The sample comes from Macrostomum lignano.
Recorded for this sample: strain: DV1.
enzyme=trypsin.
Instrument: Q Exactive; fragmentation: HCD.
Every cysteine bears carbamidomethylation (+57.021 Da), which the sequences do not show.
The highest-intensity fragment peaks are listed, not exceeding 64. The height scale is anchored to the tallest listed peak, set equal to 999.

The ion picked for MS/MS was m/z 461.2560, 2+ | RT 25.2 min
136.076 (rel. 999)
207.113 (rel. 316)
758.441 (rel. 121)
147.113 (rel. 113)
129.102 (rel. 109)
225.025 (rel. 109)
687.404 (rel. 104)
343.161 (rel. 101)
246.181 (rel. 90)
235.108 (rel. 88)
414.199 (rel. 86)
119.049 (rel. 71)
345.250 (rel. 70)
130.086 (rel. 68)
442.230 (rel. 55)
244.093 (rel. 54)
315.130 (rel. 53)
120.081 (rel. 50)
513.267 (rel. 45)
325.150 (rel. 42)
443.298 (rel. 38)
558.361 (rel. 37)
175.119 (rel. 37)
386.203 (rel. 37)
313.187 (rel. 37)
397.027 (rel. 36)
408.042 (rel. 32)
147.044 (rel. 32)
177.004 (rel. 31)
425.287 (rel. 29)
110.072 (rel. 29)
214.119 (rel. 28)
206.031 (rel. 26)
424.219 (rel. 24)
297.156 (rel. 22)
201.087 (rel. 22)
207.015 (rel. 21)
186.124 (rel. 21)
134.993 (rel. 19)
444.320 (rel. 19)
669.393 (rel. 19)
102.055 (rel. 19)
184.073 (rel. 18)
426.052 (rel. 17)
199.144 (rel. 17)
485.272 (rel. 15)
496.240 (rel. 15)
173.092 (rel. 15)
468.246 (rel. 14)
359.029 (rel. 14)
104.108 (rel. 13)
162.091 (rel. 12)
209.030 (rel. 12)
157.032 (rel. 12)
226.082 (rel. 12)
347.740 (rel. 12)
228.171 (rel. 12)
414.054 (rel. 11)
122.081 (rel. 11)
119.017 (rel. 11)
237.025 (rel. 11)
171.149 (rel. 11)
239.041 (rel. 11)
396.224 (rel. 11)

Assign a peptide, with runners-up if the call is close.
YAENVVVK
Estimated probability: 99%

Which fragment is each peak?
102.055 immonium E; 129.102 y1-H2O; 130.086 y1-NH3; 136.076 immonium Y; 147.113 y1; 171.149 internal-VV-CO; 173.092 internal-AE-CO; 186.124 internal-NV-CO; 199.144 internal-VV; 201.087 internal-AE; 207.113 a2; 214.119 internal-NV; 226.082 internal-EN-H2O; 228.171 y2-H2O; 235.108 b2; 244.093 internal-EN; 246.181 y2; 313.187 internal-NVV; 315.130 internal-AEN; 325.150 internal-ENV-H2O; 343.161 internal-ENV; 345.250 y3; 414.199 internal-AENV; 442.230 internal-ENVV; 444.320 y4; 558.361 y5; 669.393 y6-H2O; 687.404 y6; 758.441 y7